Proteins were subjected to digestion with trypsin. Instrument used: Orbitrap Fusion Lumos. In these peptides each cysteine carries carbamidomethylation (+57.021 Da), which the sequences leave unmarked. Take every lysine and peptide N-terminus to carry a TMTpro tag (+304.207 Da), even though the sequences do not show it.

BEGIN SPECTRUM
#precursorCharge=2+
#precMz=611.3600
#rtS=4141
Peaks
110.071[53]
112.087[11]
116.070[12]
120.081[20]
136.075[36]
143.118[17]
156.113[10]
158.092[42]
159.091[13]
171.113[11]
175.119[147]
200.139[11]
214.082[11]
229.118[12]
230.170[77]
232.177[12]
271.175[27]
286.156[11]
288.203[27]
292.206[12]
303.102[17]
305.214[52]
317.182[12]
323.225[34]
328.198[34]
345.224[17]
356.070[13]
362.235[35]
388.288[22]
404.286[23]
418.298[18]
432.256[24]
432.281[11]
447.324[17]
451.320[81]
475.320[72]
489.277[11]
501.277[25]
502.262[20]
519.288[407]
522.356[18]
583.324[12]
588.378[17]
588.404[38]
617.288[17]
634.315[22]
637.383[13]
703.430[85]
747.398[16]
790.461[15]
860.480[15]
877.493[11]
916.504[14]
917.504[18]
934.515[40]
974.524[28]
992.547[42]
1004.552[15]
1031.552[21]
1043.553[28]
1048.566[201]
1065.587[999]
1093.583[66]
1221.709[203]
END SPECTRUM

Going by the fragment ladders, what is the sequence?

A precursor at m/z 611.3600 with charge 2+ means a neutral mass of 1220.705 Da.

y series, read from the C-terminus, beginning at water plus a proton (19.018):
y1 175.119: +156.101 = R
y2 288.203: +113.084 = L/I
y3 345.224: +57.021 = G
y4 432.256: +87.032 = S
y5 519.288: +87.032 = S
y6 634.315: +115.027 = D
y7 747.398: +113.083 = L/I
y8 860.480: +113.082 = L/I
The last y ion falls 361.23 short of MH+, which corresponds to G with the terminal +304.21

b ladder (N-terminus first), start = proton (1.007):
b1 362.235: +361.228 = G with the terminal +304.21
b2 475.320: +113.085 = L/I
b3 588.404: +113.084 = L/I
b4 703.430: +115.026 = D
b5 790.461: +87.031 = S
b6 877.493: +87.032 = S
b7 934.515: +57.022 = G
Between the last b ion and the whole peptide (MH+ - H2O): 269.19 = maybe L/I + R; order not shown

The peptide in the match is GLIDSSGLR, at 1220.705 Da by calculation. Caveat: nothing in these steps tells L from I.

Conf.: 99%
Identified fragments: 112.087: R-NH3 immonium, 158.092: y1-NH3, 175.119: y1, 271.175: y2-NH3, 288.203: y2, 305.214: cleaved tag, 328.198: y3-NH3, 345.224: y3, 362.235: b1, 432.256: y4, 447.324: a2, 475.320: b2, 501.277: y5-H2O, 502.262: y5-NH3, 519.288: y5, 588.404: b3, 617.288: y6-NH3, 634.315: y6, 703.430: b4, 747.398: y7, 790.461: b5, 860.480: y8, 877.493: b6, 916.504: b7-H2O, 934.515: b7, 1221.709: prec